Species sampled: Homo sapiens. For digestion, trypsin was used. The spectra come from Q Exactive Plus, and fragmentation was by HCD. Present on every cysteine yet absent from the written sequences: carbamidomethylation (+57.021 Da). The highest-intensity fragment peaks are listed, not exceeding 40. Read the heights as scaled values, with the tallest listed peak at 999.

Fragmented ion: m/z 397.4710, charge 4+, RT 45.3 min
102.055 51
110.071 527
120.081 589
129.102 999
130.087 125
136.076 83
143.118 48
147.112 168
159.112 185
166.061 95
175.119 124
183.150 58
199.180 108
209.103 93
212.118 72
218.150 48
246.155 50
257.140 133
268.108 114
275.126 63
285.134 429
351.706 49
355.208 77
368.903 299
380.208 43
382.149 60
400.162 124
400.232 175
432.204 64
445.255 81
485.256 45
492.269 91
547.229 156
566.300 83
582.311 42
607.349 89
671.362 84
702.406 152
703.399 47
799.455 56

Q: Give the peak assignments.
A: 110.071 is imm. H | 120.081 is imm. F | 129.102 is y1-H2O | 130.087 is y1-NH3 | 147.112 is y1 | 209.103 is internal-HA | 218.150 is y2 | 257.140 is a2 | 275.126 is internal-HH | 285.134 is b2 | 351.706 is y6 2+ | 355.208 is y3 | 400.162 is internal-HFD | 400.232 is y7 2+ | 432.204 is b3 | 445.255 is internal-PPLH | 492.269 is y4 | 547.229 is b4 | 582.311 is internal-PPLHH | 702.406 is y6 | 799.455 is y7

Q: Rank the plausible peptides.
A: FHFDIKPPLHHAK
Probability correct: 99%

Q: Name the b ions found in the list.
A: b2, b3 and b4.

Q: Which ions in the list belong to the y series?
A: y1, y2, y3, y4, y6 and y7.

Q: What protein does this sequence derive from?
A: tRNA N6-adenosine threonylcarbamoyltransferase, mitochondrial (OSGEPL1, Q9H4B0), residues 235 to 247.